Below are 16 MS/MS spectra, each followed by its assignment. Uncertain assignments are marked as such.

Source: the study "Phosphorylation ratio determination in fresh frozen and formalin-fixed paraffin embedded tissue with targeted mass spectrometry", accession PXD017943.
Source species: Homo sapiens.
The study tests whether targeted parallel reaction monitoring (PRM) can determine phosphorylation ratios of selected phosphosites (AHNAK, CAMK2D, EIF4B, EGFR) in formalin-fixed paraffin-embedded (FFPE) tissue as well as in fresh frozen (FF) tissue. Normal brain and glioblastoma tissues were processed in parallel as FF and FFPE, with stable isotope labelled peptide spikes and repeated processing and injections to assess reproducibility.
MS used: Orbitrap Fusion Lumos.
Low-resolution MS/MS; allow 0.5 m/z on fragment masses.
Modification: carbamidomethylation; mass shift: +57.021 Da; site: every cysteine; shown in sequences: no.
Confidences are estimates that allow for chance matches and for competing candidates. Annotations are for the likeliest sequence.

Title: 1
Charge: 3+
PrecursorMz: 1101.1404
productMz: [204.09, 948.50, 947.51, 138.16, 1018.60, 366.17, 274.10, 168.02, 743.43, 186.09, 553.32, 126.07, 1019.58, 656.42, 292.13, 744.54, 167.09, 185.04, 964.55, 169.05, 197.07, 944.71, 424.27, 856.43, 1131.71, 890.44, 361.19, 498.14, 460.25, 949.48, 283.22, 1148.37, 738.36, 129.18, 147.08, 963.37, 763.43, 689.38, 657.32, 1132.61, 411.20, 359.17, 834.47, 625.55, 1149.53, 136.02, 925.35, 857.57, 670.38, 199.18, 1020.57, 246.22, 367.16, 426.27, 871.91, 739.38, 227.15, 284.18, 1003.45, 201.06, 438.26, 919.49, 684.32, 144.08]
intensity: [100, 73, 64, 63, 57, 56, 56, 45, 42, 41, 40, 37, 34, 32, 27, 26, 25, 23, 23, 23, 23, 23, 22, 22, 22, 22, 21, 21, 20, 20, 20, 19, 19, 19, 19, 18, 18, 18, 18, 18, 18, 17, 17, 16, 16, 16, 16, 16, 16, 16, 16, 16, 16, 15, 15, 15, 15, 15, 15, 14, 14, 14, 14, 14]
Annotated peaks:
147.08 y1 +K
246.22 y2 +V
361.19 y3 +D
460.25 y4 +V
656.42 y6 +PV
743.43 y7 +S
890.44 y8 +F
947.51 y9 +G
1018.60 y10 +A
1131.71 y11 +L
186.09 b2 +NA
283.22 b3 +P
738.36 b8
948.50 b10 +PL
168.02 b2-H2O
657.32 y6 isotope
744.54 y7 isotope
949.48 b10 isotope
1132.61 y11 isotope
Ranking:
1. NAPPGGDEPLAETES[+79.9663]ES[+79.9663]EAELAGFSPVVDVK, 50%
2. NAPPGGDEPLAET[+79.9663]ESES[+79.9663]EAELAGFSPVVDVK, 25%
3. NAPPGGDEPLAET[+79.9663]ES[+79.9663]ESEAELAGFSPVVDVK, 20%

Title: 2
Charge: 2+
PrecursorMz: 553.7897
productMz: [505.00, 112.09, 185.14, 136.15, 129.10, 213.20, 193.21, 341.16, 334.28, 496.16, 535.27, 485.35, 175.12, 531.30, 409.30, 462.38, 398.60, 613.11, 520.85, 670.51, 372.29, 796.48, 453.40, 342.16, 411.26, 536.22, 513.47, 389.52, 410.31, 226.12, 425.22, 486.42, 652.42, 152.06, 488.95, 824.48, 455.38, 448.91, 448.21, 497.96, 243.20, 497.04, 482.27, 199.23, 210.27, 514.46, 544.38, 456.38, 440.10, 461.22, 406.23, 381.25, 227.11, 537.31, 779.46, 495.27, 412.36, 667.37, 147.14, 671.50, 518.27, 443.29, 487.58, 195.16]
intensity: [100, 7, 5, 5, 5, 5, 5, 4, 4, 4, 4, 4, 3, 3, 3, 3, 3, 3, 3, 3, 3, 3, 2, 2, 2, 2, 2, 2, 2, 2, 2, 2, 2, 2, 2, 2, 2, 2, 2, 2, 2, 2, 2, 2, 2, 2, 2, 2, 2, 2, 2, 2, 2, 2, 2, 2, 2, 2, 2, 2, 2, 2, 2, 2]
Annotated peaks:
175.12 y1 +R
485.35 y4 +GPR
652.42 y5 +S[+79.9663]
213.20 b2 +LV
411.26 y3-NH3
667.37 y6-H3PO4
796.48 y7-H3PO4
185.14 a2
505.00 precursor-H3PO4++
Ranking:
1. LVEIS[+79.9663]GPRR, 99%

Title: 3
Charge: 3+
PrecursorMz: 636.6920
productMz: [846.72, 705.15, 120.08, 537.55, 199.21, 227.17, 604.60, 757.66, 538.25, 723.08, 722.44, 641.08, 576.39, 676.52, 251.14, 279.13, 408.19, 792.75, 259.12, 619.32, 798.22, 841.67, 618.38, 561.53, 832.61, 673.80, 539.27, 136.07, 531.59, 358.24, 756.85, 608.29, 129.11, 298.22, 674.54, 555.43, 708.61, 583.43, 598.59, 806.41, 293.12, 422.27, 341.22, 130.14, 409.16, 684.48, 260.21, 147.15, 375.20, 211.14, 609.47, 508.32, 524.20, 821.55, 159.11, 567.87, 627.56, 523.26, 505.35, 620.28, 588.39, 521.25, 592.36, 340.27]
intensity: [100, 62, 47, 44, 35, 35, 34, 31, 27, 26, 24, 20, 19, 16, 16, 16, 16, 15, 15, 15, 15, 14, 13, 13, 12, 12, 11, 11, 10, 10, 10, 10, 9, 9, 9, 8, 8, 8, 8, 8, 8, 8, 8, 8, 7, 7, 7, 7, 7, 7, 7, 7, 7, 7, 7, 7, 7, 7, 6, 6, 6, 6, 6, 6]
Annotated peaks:
147.15 y1 +K
583.43 y5
684.48 y6 +T
821.55 y7 +H
567.87 y10++ +SLL
673.80 y12++ +PD
757.66 y13++ +S[+79.9663]
841.67 y15++ +AP
227.17 b2 +IL
298.22 b3 +A
129.11 y1-H2O
708.61 y13-H3PO4++
792.75 y15-H3PO4++
422.27 b8-H2O++
199.21 a2
561.53 y15+++ or b6-H3PO4
832.61 b16-H3PO4++ or y15-H2O++
Ranking:
1. ILAPS[+79.9663]PDSLLHTPLIIK, 98%

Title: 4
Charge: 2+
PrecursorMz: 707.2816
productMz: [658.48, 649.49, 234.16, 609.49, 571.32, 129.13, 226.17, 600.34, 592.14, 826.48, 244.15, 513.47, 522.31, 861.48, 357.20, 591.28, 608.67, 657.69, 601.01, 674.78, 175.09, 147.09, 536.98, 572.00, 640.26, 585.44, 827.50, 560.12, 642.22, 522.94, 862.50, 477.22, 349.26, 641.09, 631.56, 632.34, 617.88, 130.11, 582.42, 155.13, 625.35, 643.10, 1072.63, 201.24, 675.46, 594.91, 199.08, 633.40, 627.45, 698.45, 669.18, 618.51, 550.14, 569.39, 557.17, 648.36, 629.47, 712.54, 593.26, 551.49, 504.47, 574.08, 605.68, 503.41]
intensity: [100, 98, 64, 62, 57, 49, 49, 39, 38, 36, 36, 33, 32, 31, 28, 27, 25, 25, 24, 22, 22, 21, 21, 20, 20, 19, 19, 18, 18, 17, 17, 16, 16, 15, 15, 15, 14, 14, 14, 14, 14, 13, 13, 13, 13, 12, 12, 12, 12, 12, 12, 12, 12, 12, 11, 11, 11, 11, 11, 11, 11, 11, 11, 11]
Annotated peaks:
234.16 y2 +SK
349.26 y3 +D
477.22 y4 +K
592.14 y5 +D
1072.63 y9
536.98 y9++
175.09 b2 +SS
129.13 y1-H2O
861.48 y8-H3PO4
571.32 y10-H3PO4++
244.15 b3-H3PO4
357.20 b4-H3PO4
585.44 b11-H3PO4++
147.09 y1 or a2
658.48 precursor-H3PO4++
698.45 precursor-H2O++
593.26 y5 isotope
862.50 y8-H3PO4 isotope
Ranking:
1. SSS[+79.9663]IS[+79.9663]SIDKDSK, 50%
2. SSS[+79.9663]ISS[+79.9663]IDKDSK, 45%

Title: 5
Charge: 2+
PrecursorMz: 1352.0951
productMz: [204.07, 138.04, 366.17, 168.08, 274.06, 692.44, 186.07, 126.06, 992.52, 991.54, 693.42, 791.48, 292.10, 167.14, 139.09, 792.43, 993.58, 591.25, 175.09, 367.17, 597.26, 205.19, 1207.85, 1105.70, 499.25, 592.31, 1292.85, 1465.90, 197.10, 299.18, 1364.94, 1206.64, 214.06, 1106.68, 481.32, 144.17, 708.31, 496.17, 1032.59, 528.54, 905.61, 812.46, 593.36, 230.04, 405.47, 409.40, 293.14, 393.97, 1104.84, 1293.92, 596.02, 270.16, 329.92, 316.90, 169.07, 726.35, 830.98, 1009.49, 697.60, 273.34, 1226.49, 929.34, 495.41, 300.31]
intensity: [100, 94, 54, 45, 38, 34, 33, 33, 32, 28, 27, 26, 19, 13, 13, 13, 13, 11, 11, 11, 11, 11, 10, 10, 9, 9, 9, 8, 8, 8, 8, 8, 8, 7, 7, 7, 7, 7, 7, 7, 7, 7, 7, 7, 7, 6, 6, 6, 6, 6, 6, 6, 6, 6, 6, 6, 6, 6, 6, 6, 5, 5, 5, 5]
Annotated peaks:
175.09 y1 +R
405.47 y3 +TE
591.25 y5 +GE
692.44 y6 +T
791.48 y7 +V
991.54 y9 +SL
1104.84 y10 +I
1292.85 y12 +ST
230.04 b2 +DN
597.26 b5 +SIS[+79.9663]
299.18 b3-H2O
499.25 b5-H3PO4
812.46 b8-H3PO4
792.43 y7 isotope
1293.92 y12 isotope
Ranking:
1. DNSIS[+79.9663]PESDVDTASTISLVTGETER, 40%
2. DNSISPESDVDT[+79.9663]ASTISLVTGETER, 20%
3. DNSISPES[+79.9663]DVDTASTISLVTGETER, 10%
4. DNSISPESDVDTAST[+79.9663]ISLVTGETER, 10%

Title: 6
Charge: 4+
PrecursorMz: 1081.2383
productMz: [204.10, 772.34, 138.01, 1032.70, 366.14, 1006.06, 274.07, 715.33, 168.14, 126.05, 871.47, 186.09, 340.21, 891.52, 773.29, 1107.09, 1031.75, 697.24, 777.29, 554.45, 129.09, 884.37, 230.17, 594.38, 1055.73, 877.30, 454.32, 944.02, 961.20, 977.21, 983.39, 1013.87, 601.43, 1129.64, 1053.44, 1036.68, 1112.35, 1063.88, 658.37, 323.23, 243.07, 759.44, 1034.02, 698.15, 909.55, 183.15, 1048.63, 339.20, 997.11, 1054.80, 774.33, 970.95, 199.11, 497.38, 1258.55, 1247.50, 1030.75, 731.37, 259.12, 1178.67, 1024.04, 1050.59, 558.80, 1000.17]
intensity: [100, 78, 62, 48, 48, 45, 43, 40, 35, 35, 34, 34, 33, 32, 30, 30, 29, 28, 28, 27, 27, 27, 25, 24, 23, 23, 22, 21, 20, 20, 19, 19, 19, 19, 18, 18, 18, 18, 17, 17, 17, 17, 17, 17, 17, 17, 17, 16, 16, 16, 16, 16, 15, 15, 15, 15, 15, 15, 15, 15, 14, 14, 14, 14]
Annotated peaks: none made
Ranking: unidentified

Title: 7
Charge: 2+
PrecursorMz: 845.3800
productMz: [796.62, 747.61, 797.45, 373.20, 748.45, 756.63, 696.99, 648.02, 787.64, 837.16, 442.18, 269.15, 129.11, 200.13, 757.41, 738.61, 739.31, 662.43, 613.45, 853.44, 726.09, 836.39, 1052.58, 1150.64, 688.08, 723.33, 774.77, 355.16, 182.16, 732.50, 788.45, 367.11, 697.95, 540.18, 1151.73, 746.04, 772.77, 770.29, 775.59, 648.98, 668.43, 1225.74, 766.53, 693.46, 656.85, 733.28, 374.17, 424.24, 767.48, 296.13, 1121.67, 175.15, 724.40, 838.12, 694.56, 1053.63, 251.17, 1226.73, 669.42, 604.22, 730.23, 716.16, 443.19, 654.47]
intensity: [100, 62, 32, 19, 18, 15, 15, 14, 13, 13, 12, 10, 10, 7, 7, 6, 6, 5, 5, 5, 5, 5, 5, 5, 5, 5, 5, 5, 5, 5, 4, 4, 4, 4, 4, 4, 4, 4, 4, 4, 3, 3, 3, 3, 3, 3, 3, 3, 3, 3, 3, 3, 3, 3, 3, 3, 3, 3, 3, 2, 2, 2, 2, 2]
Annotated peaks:
175.15 y1 +R
373.20 y3 +TP
668.43 y10++
739.31 b7
853.44 y7-H3PO4
1150.64 y9-H2O
424.24 b5-H3PO4
796.62 precursor-H3PO4++
836.39 precursor-H2O++
374.17 y3 isotope
1151.73 y9-H2O isotope
Ranking:
1. GIPSS[+79.9663]GCRLT[+79.9663]KTPR, 40%
2. GIPSS[+79.9663]GCRLTKT[+79.9663]PR, 30%
3. GIPS[+79.9663]SGCRLTKT[+79.9663]PR, 10%
4. GIPSSGCRLT[+79.9663]KT[+79.9663]PR, 5%

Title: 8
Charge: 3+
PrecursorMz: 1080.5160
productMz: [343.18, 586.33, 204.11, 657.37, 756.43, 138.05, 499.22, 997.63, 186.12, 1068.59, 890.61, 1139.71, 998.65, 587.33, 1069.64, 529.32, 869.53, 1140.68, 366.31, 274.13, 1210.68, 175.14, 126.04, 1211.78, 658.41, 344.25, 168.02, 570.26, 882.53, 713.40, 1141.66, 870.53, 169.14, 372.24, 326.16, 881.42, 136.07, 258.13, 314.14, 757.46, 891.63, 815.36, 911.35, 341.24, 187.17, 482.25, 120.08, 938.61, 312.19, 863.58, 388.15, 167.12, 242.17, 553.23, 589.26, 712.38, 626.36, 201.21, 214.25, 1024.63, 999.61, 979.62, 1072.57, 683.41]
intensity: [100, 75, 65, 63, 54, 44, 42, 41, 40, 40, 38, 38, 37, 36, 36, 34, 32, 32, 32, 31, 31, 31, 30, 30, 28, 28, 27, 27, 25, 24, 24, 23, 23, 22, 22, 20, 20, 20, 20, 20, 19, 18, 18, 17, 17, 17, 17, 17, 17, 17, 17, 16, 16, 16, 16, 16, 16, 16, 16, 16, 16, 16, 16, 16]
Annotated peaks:
175.14 y1 +R
343.18 y3 +PA
529.32 y4 +W
586.33 y5 +G
657.37 y6 +A
756.43 y7 +V
869.53 y8 +L
997.63 y9 +Q
1068.59 y10 +A
1139.71 y11 +A
1210.68 y12 +A
890.61 y18++
326.16 y3-NH3
979.62 y9-H2O
312.19 b3-H2O
626.36 b7-H2O
713.40 b8-H3PO4
881.42 b10-H3PO4
570.26 y11++ or b6-NH3
658.41 y6 isotope
757.46 y7 isotope
870.53 y8 isotope
1140.68 y11 isotope
1211.78 y12 isotope
Ranking:
1. TLDGEAGS[+79.9663]PAGPDVLPTDGQAAAAQLVAGWPAR, 90%
2. T[+79.9663]LDGEAGSPAGPDVLPTDGQAAAAQLVAGWPAR, 5%

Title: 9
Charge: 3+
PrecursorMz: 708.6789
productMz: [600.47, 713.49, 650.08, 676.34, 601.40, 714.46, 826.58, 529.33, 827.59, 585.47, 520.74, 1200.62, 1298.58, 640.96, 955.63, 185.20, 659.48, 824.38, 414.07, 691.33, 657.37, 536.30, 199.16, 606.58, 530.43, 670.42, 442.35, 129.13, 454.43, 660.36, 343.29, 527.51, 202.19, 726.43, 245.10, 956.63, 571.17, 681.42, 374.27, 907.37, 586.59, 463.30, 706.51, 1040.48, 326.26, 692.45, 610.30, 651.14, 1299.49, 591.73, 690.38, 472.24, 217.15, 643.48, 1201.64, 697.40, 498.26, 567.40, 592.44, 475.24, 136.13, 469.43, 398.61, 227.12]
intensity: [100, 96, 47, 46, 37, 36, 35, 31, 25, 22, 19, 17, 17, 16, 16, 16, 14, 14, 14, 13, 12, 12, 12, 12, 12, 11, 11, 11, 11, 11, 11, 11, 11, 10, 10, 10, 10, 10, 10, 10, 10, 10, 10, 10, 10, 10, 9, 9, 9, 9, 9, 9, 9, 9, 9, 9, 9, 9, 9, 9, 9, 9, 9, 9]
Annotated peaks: none made
Ranking: unassigned

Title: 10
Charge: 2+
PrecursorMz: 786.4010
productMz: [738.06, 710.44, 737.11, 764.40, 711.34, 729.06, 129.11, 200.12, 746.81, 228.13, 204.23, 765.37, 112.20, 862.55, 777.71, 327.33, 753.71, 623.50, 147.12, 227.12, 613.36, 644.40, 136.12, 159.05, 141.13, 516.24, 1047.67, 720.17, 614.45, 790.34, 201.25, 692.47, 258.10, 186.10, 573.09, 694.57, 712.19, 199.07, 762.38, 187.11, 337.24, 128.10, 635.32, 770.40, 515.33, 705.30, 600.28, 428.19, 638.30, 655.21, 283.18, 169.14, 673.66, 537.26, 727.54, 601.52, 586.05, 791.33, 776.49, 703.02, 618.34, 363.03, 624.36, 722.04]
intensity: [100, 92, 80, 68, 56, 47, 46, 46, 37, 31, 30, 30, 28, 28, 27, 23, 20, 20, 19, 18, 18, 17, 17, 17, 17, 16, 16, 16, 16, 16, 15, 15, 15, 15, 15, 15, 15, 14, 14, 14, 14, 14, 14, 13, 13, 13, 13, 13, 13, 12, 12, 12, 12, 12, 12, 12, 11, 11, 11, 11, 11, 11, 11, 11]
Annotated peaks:
147.12 y1 +K
204.23 y2 +G
516.24 y5 +PSQ
613.36 y6 +P
710.44 y7 +P
1047.67 y9 +RT[+79.9663]
623.50 y11++ +TP
228.13 b2 +NI
327.33 b3 +V
428.19 b4 +T
862.55 b7 +PRT[+79.9663]
129.11 y1-H2O
186.10 y2-H2O
692.47 y7-H2O
764.40 b7-H3PO4
200.12 a2
737.11 precursor-H3PO4++
777.71 precursor-H2O++
711.34 y7 isotope
765.37 b7-H3PO4 isotope
Ranking:
1. NIVTPRT[+79.9663]PPPSQGK, 90%
2. NIVT[+79.9663]PRTPPPSQGK, 5%

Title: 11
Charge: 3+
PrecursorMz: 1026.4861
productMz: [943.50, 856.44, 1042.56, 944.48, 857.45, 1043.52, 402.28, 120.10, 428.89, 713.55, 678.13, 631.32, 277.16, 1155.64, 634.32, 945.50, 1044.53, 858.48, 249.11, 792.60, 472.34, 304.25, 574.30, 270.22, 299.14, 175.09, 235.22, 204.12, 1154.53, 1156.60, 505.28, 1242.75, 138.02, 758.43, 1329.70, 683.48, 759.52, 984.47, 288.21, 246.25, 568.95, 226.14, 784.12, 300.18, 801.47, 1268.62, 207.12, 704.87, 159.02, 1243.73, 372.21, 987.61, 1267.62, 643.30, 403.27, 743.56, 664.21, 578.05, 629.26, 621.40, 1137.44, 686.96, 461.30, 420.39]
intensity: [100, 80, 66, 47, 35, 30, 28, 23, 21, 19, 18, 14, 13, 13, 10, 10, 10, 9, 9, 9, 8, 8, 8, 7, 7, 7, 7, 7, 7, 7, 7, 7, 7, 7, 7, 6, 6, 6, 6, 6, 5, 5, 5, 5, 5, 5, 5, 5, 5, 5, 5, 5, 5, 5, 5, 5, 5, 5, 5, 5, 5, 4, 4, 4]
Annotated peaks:
175.09 y1 +R
246.25 y2 +A
402.28 y4 +GV
631.32 y7 +GGD
856.44 y9 +PQ
428.89 y9++
943.50 y10 +S
472.34 y10++
1042.56 y11 +V
1155.64 y12 +L
1242.75 y13 +S
1329.70 y14 +S
277.16 b2 +IY
505.28 b4 +ID
984.47 b8
801.47 b15++
372.21 b3-H2O
987.61 b9-H3PO4
1154.53 b10-H2O
1267.62 b11-H2O
1268.62 b11-NH3
792.60 b15-H2O++
249.11 a2
120.10 F immonium
403.27 y4 isotope
857.45 y9 isotope
944.48 y10 isotope
1043.52 y11 isotope
1156.60 y12 isotope
Ranking:
1. IYIDS[+79.9663]PTNTSISAASFSSLVSPQGGDGVAR, 75%
2. IYIDSPT[+79.9663]NTSISAASFSSLVSPQGGDGVAR, 15%

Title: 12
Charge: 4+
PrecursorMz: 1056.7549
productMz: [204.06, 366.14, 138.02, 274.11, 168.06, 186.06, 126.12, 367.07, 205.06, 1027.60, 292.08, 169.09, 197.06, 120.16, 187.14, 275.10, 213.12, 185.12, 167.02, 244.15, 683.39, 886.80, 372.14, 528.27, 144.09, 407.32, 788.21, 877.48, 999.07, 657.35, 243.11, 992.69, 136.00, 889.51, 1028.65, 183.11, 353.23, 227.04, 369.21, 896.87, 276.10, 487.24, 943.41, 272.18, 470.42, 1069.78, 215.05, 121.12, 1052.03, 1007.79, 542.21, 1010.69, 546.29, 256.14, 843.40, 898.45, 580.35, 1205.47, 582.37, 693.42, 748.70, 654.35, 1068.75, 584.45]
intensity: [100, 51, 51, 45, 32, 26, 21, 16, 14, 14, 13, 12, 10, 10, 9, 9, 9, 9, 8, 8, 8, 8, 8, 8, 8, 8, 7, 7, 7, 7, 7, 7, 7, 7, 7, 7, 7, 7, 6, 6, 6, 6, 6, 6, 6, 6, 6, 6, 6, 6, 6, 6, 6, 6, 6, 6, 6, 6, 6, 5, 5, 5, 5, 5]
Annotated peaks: none made
Ranking: unassigned

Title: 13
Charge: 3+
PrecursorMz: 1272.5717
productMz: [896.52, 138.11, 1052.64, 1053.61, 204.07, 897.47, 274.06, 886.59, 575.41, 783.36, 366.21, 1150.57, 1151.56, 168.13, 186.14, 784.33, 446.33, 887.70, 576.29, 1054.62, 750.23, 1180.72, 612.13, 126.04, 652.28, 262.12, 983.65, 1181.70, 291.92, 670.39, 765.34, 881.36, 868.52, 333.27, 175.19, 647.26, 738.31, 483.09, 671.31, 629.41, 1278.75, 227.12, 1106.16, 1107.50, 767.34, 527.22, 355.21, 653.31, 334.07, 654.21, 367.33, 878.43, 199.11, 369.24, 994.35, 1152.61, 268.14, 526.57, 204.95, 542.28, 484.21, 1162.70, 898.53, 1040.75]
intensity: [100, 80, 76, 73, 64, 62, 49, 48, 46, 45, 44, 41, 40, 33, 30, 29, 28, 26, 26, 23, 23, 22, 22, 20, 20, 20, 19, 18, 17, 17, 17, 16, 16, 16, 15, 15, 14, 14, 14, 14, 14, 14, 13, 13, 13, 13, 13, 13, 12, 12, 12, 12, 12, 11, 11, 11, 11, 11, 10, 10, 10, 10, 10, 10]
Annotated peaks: none made
Ranking: not identified

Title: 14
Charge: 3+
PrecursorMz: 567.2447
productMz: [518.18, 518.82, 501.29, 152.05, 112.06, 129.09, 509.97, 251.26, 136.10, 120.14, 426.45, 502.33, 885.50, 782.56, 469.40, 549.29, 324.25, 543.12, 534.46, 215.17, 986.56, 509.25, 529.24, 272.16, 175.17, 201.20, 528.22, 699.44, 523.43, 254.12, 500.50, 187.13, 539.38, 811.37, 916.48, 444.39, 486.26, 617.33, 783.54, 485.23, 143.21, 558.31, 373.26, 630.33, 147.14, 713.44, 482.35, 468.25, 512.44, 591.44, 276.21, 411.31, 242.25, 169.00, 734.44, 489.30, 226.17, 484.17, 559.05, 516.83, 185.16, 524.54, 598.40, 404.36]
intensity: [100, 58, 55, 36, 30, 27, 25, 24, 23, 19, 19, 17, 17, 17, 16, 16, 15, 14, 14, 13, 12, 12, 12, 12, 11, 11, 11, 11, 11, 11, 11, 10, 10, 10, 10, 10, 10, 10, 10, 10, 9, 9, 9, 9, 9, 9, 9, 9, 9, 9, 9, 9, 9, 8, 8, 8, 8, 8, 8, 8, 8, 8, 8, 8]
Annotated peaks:
175.17 y1 +R
276.21 y2 +T
404.36 y3 +Q
501.29 y4 +P
630.33 y5 +E
543.12 y9++
215.17 b2 +VD
485.23 b5-H2O
486.26 b5-NH3
598.40 b6-H2O
187.13 a2
699.44 y6-H3PO4 or b7-H2O
502.33 y4 isotope
Ranking:
1. VDNSSLTGES[+79.9663]EPQTR, 90%

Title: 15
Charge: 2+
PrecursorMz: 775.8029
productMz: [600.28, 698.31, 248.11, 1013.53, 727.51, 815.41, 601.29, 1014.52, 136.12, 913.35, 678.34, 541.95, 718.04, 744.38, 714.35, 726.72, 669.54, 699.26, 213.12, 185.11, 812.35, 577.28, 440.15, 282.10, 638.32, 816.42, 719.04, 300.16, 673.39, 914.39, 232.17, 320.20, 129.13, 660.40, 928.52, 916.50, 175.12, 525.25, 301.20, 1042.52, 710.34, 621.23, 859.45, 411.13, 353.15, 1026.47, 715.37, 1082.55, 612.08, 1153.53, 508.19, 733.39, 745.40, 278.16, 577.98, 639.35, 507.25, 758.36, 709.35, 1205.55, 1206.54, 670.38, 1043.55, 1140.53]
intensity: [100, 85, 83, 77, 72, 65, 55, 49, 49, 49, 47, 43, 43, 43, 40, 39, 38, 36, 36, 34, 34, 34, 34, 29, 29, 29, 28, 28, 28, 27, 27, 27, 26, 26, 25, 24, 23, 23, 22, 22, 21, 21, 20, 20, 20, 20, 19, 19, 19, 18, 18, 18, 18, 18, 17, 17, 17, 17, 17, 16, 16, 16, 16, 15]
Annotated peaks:
175.12 y1 +R
232.17 y2 +G
601.29 y5 +SDS[+79.9663]
698.31 y6 +P
812.35 y7 +N
913.35 y8 +T
1026.47 y9 +L
1140.53 y10 +N
248.11 b2 +SC
411.13 b3 +Y
525.25 b4 +N
638.32 b5 +L
600.28 y6-H3PO4
714.35 y7-H3PO4
815.41 y8-H3PO4
928.52 y9-H3PO4
1042.52 y10-H3PO4
1205.55 y11-H3PO4
507.25 b4-H2O
508.19 b4-NH3
621.23 b5-NH3
726.72 precursor-H3PO4++
136.12 Y immonium
699.26 y6 isotope
715.37 y7-H3PO4 isotope
816.42 y8-H3PO4 isotope
914.39 y8 isotope
1043.55 y10-H3PO4 isotope
Ranking:
1. SCYNLTNPSDS[+79.9663]GR, 75%
2. SCYNLTNPS[+79.9663]DSGR, 20%

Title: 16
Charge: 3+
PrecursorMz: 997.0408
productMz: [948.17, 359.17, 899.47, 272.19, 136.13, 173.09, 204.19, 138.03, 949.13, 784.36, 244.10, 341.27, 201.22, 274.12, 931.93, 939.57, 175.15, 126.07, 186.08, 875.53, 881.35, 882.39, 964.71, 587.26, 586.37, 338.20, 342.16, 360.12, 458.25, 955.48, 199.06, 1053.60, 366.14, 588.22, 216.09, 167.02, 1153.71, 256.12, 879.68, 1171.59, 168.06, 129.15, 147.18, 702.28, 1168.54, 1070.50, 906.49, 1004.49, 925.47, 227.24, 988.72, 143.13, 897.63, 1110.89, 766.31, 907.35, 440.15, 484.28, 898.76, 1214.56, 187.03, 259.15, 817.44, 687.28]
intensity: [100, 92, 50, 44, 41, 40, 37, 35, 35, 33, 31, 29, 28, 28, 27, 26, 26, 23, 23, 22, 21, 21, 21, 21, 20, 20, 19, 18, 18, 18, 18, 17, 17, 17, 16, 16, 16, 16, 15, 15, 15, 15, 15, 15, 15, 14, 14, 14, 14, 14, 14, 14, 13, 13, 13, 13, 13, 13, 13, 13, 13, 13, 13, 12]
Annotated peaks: none made
Ranking: no peptide assigned